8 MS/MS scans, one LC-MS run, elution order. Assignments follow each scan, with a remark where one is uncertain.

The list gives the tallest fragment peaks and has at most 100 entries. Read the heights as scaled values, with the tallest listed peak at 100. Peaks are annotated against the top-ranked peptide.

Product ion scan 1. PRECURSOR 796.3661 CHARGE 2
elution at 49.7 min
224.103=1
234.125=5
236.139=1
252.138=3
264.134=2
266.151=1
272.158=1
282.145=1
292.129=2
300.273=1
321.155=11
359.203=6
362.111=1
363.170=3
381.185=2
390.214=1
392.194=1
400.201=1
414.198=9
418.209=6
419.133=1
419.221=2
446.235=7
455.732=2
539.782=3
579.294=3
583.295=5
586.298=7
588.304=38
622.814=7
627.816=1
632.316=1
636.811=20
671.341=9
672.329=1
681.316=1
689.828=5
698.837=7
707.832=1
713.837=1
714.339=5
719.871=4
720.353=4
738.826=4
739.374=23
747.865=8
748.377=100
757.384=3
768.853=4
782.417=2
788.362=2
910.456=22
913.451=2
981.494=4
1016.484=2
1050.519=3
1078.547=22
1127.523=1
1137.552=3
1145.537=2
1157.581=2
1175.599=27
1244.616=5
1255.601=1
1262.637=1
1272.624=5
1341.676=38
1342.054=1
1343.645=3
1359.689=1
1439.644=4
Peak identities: nothing assigned
Top candidate: unidentified
Observed mass: 1590.718 Da

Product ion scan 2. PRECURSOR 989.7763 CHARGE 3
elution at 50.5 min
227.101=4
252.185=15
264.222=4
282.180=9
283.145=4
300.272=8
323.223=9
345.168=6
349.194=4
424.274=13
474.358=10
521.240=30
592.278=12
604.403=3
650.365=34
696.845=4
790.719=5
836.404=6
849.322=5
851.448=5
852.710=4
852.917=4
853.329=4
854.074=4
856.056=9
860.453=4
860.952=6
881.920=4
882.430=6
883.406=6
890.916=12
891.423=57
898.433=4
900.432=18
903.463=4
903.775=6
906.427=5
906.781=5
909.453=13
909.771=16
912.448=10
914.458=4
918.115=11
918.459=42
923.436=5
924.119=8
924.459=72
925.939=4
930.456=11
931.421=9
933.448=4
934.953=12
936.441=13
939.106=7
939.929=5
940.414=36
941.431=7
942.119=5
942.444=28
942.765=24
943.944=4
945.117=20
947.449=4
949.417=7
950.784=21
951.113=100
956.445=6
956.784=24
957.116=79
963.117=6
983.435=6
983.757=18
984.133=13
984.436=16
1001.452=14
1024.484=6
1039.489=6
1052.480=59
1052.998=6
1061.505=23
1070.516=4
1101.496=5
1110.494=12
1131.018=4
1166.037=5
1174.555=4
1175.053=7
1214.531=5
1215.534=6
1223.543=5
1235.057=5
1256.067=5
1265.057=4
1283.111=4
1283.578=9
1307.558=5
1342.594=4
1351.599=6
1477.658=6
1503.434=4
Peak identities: y_2 252.185 | y_3 323.223 | b_7(2+) 345.168 | b_3 349.194 | y_4 424.274 | b_5 521.240 | b_6 592.278 | y_6 650.365 | y_12(2+) 696.845 | b_8 836.404 | y_9-H3PO4 903.463 | y_17-H3PO4(2+) 909.453 | b_9 923.436 | b_18-H3PO4(2+) 934.953 | y_17-H2O(2+) 949.417 | p-H3PO4(3+) 957.116 | y_9-H2O 983.435 | y_9-NH3 984.436 | y_9 1001.452 | a_10 1024.484 | b_10 1052.480 | b_21-H3PO4(2+) 1110.494 | y_22-H3PO4(2+) 1175.053 | y_22-NH3(2+) 1215.534 | b_23-H3PO4(2+) 1223.543 | b_15-H3PO4 1477.658
Top candidate: R[Label:13C(6)]GEGDAPFSEPGTTS[Phospho]TQR[Label:13C(6)]PSS[Phospho]PETATK[Label:2H(4)] - tentative; R[Label:13C(6)]GEGDAPFSEPGT[Phospho]TSTQR[Label:13C(6)]PSS[Phospho]PETATK[Label:2H(4)] - speculative; R[Label:13C(6)]GEGDAPFSEPGTT[Phospho]STQR[Label:13C(6)]PSS[Phospho]PETATK[Label:2H(4)] - speculative; R[Label:13C(6)]GEGDAPFSEPGTTS[Phospho]TQR[Label:13C(6)]PS[Phospho]SPETATK[Label:2H(4)] - speculative
Positional isomers that this scan does not fully resolve.
Species: Homo sapiens; Observed mass: 2966.307 Da

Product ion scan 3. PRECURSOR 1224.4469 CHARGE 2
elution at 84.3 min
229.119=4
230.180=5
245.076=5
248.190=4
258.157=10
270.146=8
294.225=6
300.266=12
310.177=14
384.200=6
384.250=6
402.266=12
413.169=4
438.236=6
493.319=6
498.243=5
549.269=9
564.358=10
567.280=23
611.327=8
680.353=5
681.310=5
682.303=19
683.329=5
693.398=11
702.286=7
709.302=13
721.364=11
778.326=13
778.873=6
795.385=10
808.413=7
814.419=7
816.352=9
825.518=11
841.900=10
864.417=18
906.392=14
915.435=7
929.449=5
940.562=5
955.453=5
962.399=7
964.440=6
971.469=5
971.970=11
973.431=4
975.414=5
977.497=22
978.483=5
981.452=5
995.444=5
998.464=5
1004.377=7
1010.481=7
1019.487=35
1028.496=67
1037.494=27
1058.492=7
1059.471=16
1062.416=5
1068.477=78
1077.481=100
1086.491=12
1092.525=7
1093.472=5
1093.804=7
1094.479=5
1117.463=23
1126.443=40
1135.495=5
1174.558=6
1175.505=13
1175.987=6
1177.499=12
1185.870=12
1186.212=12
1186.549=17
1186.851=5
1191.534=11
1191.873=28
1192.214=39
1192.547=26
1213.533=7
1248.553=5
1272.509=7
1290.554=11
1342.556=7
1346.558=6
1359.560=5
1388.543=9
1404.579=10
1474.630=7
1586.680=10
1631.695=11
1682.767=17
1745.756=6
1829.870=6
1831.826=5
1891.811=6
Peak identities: b_2 258.157 | y_2 310.177 | b_4-H3PO4 384.200 | y_3 438.236 | b_5-H3PO4 498.243 | y_4-H2O 549.269 | y_4 567.280 | b_6-H3PO4 611.327 | a_6 681.310 | y_5 682.303 | b_6 709.302 | b_7-H3PO4 778.326 | y_6 795.385 | y_7-H3PO4 864.417 | b_9-H3PO4 906.392 | y_7 962.399 | y_8-H3PO4 977.497 | b_9 1004.377 | y_9-H3PO4 1092.525 | y_11-H3PO4 1346.558 | b_13-H3PO4 1388.543 | y_13-H3PO4 1474.630
Top candidate: RTGS[Phospho]NIS[Phospho]GASS[Phospho]DIS[Phospho]LDEQYK - fair; RTGS[Phospho]NIS[Phospho]GAS[Phospho]SDIS[Phospho]LDEQYK - speculative
Positional isomers that this scan does not fully resolve.
Species: Homo sapiens; Observed mass: 2446.879 Da

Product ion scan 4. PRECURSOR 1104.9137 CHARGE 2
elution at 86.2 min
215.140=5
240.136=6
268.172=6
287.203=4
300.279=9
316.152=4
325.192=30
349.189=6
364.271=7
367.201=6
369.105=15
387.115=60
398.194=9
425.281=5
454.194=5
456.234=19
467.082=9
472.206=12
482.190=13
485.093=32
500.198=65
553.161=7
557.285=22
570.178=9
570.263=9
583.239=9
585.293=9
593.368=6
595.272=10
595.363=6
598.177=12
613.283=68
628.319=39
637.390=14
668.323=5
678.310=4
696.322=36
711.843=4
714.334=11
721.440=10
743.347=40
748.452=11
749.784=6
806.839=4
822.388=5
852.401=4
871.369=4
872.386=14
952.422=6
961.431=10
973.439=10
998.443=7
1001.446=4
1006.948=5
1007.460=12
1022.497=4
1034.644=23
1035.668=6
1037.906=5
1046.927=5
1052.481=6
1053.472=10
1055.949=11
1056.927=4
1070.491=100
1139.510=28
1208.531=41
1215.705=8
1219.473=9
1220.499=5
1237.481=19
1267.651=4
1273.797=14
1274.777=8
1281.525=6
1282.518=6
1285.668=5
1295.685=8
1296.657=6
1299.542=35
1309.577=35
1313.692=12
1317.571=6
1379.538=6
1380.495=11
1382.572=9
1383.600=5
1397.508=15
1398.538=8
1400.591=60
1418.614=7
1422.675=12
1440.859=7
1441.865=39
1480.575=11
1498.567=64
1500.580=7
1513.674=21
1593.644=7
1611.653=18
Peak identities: internal-LT 215.140 | y_2 268.172 | y_3 325.192 | b_4-H3PO4 387.115 | y_4 456.234 | b_4-H2O 467.082 | b_4 485.093 | b_5-H3PO4 500.198 | y_5 557.285 | a_5 570.178 | y_11-H3PO4(2+) 570.263 | b_5 598.177 | b_6-H3PO4 613.283 | y_6 628.319 | b_7-H3PO4 714.334 | y_7 743.347 | y_13(2+) 749.784 | y_8 872.386 | y_9 973.439 | y_10-H2O 1052.481 | y_10-NH3 1053.472 | y_10 1070.491 | y_11-H3PO4 1139.510 | y_11-H2O 1219.473 | y_11 1237.481 | y_12-H3PO4 1299.542 | y_12-NH3 1380.495 | y_12 1397.508 | y_13-H3PO4 1400.591 | y_13 1498.567 | y_14-H3PO4 1513.674 | y_14-H2O 1593.644 | y_14 1611.653
Top candidate: SDS[Phospho]DLLTC[Carbamidomethyl]S[Phospho]PTEDATMGSR[Label:13C(6)] - tentative; S[Phospho]DSDLLTC[Carbamidomethyl]S[Phospho]PTEDATMGSR[Label:13C(6)] - tentative
Positional isomers that this scan does not fully resolve.
Species: Homo sapiens; Observed mass: 2207.813 Da

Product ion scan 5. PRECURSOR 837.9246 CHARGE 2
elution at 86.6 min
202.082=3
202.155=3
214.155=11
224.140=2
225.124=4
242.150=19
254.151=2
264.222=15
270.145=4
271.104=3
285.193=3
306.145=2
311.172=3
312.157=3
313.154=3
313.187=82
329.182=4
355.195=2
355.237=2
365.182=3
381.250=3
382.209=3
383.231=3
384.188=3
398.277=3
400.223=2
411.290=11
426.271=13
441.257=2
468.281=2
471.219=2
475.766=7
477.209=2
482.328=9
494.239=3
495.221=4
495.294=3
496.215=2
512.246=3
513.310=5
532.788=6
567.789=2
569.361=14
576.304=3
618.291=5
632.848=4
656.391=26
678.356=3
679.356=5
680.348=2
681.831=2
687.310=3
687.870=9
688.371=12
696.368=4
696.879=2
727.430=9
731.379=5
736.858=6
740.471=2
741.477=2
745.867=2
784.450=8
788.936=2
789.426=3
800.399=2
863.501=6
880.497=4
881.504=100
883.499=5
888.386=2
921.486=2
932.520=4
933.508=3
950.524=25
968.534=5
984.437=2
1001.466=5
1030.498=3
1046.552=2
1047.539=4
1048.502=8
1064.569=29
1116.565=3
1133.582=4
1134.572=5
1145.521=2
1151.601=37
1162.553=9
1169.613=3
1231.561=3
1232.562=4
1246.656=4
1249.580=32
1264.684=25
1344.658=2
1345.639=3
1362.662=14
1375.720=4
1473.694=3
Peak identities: internal-SN 202.082 | internal-LQ-CO 214.155 | internal-LQ 242.150 | y_2 264.222 | a_3 285.193 | internal-SAF 306.145 | internal-QLS-H2O 311.172 | internal-PGAS 313.154 | b_3 313.187 | internal-QLS 329.182 | internal-LQL 355.237 | a_4 398.277 | y_3 411.290 | b_4 426.271 | y_9(2+) 441.257 | internal-PGASSA 471.219 | y_10-H3PO4(2+) 475.766 | y_4 482.328 | b_5-H2O 495.294 | b_5 513.310 | y_11-H3PO4(2+) 532.788 | y_5 569.361 | y_12-H3PO4(2+) 576.304 | y_13-H3PO4(2+) 632.848 | y_6 656.391 | y_13(2+) 681.831 | b_7-H3PO4 696.368 | y_14-H3PO4(2+) 696.879 | y_7 727.430 | y_14-H2O(2+) 736.858 | y_14(2+) 745.867 | y_8 784.450 | p-H3PO4(2+) 788.936 | y_9-H2O 863.501 | y_9 881.504 | b_10-H3PO4 921.486 | y_10-H3PO4 950.524 | y_10-H2O 1030.498 | y_10 1048.502 | y_11-H3PO4 1064.569 | y_11-NH3 1145.521 | y_12-H3PO4 1151.601 | y_11 1162.553 | y_12-H2O 1231.561 | y_12-NH3 1232.562 | y_12 1249.580 | y_13-H3PO4 1264.684 | y_13-H2O 1344.658 | y_13-NH3 1345.639 | y_13 1362.662 | y_14-NH3 1473.694
Top candidate: ALQLSNS[Phospho]PGASSAFLK[Label:2H(4)] - firm
PTMs: phosphorylation on S7 and a SILAC label on K16; Monoisotopic mass: 1673.8328 Da; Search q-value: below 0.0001; Species: Homo sapiens; Observed mass: 1673.835 Da

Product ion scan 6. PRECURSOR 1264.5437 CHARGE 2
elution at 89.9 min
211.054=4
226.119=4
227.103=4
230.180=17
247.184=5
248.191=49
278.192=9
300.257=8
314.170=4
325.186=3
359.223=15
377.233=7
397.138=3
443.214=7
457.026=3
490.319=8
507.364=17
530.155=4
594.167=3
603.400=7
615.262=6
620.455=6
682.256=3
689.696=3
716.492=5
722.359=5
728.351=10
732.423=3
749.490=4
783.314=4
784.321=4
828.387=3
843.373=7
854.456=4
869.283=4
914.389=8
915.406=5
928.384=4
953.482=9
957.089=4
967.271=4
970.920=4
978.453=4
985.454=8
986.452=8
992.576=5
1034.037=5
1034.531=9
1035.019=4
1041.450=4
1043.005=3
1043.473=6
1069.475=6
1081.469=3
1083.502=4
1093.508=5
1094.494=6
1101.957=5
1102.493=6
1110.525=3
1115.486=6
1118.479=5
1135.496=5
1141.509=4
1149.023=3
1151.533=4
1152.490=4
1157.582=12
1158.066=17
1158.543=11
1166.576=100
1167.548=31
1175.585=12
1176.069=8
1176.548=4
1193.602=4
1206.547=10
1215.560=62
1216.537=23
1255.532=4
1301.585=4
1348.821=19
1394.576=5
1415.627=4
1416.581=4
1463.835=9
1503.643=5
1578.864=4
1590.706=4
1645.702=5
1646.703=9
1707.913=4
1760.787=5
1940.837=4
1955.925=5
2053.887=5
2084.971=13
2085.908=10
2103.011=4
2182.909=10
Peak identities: y_2-H2O 230.180 | y_2 248.191 | y_3-H2O 359.223 | y_3 377.233 | y_4 490.319 | b_6-H3PO4 594.167 | y_5 603.400 | y_6 716.492 | y_13(2+) 732.423 | y_15(2+) 854.456 | y_17-H3PO4(2+) 953.482 | b_9-H3PO4 967.271 | b_18-H3PO4(2+) 970.920 | y_19-H3PO4(2+) 1094.494 | y_20-H3PO4(2+) 1151.533 | p-H3PO4(2+) 1215.560 | p-H2O(2+) 1255.532 | y_12 1348.821 | y_13 1463.835 | y_14 1578.864 | y_15 1707.913 | b_19-H3PO4 2053.887 | b_20-H3PO4 2182.909
Top candidate: AGNS[Phospho]DS[Phospho]EEDDANGR[Label:13C(6)]VELILEPK[Label:2H(4)] - firm
PTMs: phosphorylation on S4, phosphorylation on S6, a heavy SILAC label on R14 and a SILAC label on K22; Monoisotopic mass: 2527.0762 Da; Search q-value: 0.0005; Observed mass: 2527.073 Da

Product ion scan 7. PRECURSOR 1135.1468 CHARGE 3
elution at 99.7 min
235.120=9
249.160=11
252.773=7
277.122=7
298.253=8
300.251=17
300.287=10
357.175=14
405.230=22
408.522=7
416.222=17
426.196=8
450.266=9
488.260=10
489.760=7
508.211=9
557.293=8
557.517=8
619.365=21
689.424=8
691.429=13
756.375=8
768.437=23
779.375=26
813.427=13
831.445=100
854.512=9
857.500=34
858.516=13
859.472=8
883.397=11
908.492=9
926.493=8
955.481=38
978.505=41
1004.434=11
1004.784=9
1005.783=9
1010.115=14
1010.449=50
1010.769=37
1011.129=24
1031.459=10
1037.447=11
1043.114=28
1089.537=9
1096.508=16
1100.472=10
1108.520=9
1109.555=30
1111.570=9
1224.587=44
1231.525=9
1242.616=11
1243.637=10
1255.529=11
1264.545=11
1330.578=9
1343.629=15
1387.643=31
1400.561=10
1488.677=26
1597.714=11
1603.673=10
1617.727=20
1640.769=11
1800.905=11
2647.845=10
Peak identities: internal-PH 235.120 | y_3 405.230 | y_7(2+) 416.222 | y_8(2+) 489.760 | b_5 508.211 | y_5 619.365 | b_8 779.375 | y_7-H2O 813.427 | y_7 831.445 | y_8 978.505 | y_16(2+) 1010.449 | y_9 1109.555 | y_10 1224.587 | y_11 1387.643 | y_12 1488.677 | y_13 1617.727
Top candidate: ASDPHLGTPS[Phospho]PEDC[Carbamidomethyl]ELETYDMFPDTIHSR[Label:13C(6)] - good
PTMs: phosphorylation on S10, carbamidomethylation on C14 and a heavy SILAC label on R29; Monoisotopic mass: 3402.4153 Da; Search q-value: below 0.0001; Species: Homo sapiens; Observed mass: 3402.419 Da

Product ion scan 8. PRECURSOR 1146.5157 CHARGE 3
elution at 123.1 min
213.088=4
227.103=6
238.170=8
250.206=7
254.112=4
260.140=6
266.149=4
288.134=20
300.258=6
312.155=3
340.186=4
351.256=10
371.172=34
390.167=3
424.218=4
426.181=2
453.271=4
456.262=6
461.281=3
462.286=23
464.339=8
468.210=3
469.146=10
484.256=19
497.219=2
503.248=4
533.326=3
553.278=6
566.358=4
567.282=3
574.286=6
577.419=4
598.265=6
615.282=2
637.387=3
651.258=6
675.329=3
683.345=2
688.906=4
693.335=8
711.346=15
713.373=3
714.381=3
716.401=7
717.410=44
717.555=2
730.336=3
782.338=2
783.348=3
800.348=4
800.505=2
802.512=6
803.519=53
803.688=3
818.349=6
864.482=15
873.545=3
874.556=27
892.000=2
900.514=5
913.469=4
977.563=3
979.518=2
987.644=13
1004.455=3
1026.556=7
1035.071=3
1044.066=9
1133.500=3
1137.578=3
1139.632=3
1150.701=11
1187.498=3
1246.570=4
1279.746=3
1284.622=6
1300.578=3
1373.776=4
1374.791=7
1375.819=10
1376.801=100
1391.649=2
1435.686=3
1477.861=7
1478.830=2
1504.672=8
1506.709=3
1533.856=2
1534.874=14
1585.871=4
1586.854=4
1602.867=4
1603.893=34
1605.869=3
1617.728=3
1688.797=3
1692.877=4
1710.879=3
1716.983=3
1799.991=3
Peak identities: y_2 250.206 | y_4 462.286 | y_5 533.326 | y_7 717.410 | y_8 864.482 | y_9 977.563 | b_9 1004.455 | b_10 1133.500 | y_10 1137.578 | b_11 1246.570 | y_13-H3PO4 1435.686 | b_13 1504.672 | b_14 1617.728 | b_15 1688.797
Top candidate: IGFPETTEEELEEIASENS[Phospho]DC[Carbamidomethyl]IFPSAPDVK[Label:2H(4)] - fair; IGFPETTEEELEEIAS[Phospho]ENSDC[Carbamidomethyl]IFPSAPDVK[Label:2H(4)] - speculative
Positional isomers that this scan does not fully resolve.
Species: Homo sapiens; Observed mass: 3436.525 Da

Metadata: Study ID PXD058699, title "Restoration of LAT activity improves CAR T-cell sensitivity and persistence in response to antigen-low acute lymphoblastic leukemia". The analysed material came from Homo sapiens. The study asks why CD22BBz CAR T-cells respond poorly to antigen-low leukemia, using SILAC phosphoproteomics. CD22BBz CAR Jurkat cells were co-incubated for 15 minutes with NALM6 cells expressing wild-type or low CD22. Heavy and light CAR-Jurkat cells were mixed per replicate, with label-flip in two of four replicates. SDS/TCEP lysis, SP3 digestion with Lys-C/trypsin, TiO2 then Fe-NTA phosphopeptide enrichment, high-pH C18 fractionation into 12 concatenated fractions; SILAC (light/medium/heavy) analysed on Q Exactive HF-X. Recorded for this sample: strain: Jurkat (CD22BBz CAR clone) co-incubated with NALM6; material: cells; time: 15 min co-incubation; extract: phosphopeptides (TiO2 and Fe-NTA enrichment); fraction: high pH fraction 5. Digest: trypsin. The fragmentation method was HCD, and the measurements were made on Q Exactive HF-X.